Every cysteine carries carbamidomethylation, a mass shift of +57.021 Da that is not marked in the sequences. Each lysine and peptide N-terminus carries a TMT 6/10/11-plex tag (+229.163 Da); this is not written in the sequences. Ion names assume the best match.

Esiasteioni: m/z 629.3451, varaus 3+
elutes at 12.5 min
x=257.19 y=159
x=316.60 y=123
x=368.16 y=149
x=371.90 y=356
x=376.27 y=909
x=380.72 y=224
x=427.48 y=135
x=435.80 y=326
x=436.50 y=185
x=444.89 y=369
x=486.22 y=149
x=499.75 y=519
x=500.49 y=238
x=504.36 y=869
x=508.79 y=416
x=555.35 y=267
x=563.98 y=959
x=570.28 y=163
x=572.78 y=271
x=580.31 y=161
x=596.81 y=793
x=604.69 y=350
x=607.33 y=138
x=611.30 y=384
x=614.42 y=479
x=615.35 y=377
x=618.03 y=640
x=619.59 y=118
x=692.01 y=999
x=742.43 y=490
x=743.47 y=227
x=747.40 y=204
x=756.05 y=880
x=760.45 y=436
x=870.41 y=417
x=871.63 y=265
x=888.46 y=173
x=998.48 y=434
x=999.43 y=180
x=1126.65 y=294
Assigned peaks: 376.27 y_1+ +K, 504.36 y_2+ +Q, 760.45 y_4+ +QQ, 380.72 y_4++, 888.46 y_5+ +Q, 444.89 y_5++, 508.79 y_6++ +Q, 572.78 y_7++ +Q, 486.22 b_2+ +QQ, 742.43 b_4+ +QQ, 870.41 b_5+ +Q, 435.80 b_5++, 998.48 b_6+ +Q, 499.75 b_6++, 1126.65 b_7+ +Q, 563.98 b_7++, 692.01 b_9++ +QQ, 756.05 b_10++ +Q, 614.42 b_3+ or y_3-H2O+, 999.43 b_6+ isotope
Candidate sequences:
#1 QQQQQQQQQQK 0.99
Chemical formula: C72[13C]8H134N24[15N]2O26; Theoretical neutral mass: 1885.0172 Da; Error: -2.0 ppm; Peptide ends: one end was not made by the enzyme

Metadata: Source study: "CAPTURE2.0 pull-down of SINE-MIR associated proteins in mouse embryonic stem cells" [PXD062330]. The sample was prepared from Mus musculus. Sample details: strain: embryonic stem cells; material: cells; extract: CAPTURE2.0 biotin pull-down (biotinylated dCas9 with MIR-targeting sgRNAs). Digestion was done with trypsin. Tandem mass spectra were obtained on Orbitrap Eclipse by means of CID fragmentation. Fragment tolerance: 0.5 m/z.